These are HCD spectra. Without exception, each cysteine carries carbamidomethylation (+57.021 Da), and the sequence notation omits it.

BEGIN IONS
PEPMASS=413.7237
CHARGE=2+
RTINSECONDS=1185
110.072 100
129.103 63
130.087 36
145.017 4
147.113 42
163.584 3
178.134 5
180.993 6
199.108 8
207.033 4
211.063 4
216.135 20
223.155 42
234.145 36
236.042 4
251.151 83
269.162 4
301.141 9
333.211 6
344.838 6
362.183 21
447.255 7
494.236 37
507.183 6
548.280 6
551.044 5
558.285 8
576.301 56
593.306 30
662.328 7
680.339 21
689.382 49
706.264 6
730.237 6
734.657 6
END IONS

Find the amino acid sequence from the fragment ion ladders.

The precursor's neutral mass is 825.433 Da, given m/z 413.7237 and charge 2+.

The y series is read from the C-terminus and starts from water plus a proton (19.018):
y1 147.113: +128.095 = K
y2 234.145: +87.032 = S
y3 333.211: +99.066 = V
y4 447.255: +114.044 = N
y5 576.301: +129.046 = E
y6 689.382: +113.081 = L/I
Mass difference, last y ion to MH+: 137.06 = H

For the b series, read from the N-terminus and start from a proton (1.007):
b2 251.151: +250.144 = perhaps H + L/I (order unknown)
b4 494.236: +243.085 = perhaps D + Q, or E + N, or G + W (order unknown)
b5 593.306: +99.070 = V
b6 680.339: +87.033 = S
What remains between the final b ion and the whole peptide (MH+, less water)? 128.09 = K

Peptide: HLENVSK | calculated mass: 825.434 Da. These steps cannot tell L from I.

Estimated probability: 99%
Peak annotations: {"110.072": "immonium H", "129.103": "y1-H2O", "130.087": "y1-NH3", "147.113": "y1", "216.135": "y2-H2O", "223.155": "a2", "234.145": "y2", "251.151": "b2", "333.211": "y3", "362.183": "b3-H2O", "447.255": "y4", "494.236": "b4", "558.285": "y5-H2O", "576.301": "y5", "593.306": "b5", "662.328": "b6-H2O", "680.339": "b6", "689.382": "y6"}